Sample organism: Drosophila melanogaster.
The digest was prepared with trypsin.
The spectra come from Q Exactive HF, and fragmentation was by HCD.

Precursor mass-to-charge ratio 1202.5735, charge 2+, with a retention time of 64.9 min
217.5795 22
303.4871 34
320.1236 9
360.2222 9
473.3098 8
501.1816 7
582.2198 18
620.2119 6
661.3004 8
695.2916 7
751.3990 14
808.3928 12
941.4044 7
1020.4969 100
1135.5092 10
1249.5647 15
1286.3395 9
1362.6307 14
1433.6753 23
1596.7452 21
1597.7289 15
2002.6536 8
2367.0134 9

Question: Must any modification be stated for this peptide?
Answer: The answer is no.

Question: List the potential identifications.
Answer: DGFFDILYALNDPGDYDINVK
Conf.: confident, 99%

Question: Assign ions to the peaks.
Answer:
mz,ion
320.1236,b3
360.2222,y3
473.3098,y4
582.2198,b5
695.2916,b6
751.3990,y6
808.3928,b7
1020.4969,y9
1135.5092,y10
1249.5647,y11
1362.6307,y12
1433.6753,y13
1596.7452,y14